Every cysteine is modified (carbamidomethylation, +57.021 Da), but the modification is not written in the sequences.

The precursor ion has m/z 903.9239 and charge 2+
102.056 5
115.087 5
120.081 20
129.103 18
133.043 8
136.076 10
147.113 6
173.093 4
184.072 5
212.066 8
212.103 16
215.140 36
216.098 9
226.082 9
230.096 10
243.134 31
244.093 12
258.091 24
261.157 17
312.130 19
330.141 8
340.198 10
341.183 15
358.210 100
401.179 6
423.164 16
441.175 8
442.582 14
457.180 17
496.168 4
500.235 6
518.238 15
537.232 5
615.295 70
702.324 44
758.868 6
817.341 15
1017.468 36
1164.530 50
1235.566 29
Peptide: IENNTAFISDSPCPNK (prob. 99%)
Formula: C76H119N21O28S
Theoretical neutral mass: 1805.8254 Da
Order taken from the database: I1-E2, N3-T5, I8-S9
Annotated peaks:
* 102.056 = imm(E)
* 120.081 = imm(F)
* 129.103 = y1-H2O
* 133.043 = imm(C(cam))
* 147.113 = y1
* 173.093 = int(TA)
* 212.103 = int(PN)
* 215.140 = a2
* 216.098 = int(NT)
* 226.082 = int(EN-H2O)
* 230.096 = int(PC-CO)
* 243.134 = b2
* 244.093 = int(EN)
* 258.091 = int(PC)
* 261.157 = y2
* 312.130 = int(NNT-H2O)
* 330.141 = int(NNT)
* 340.198 = y3-H2O
* 341.183 = y3-NH3
* 358.210 = y3
* 401.179 = int(NNTA)
* 500.235 = y9-H2O(2+)
* 518.238 = y4
* 615.295 = y5
* 702.324 = y6
* 817.341 = y7
* 1017.468 = y9
* 1164.530 = y10
* 1235.566 = y11

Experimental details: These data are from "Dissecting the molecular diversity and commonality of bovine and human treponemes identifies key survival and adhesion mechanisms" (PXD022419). The digesting enzyme was trypsin. Instrument of acquisition: Q Exactive.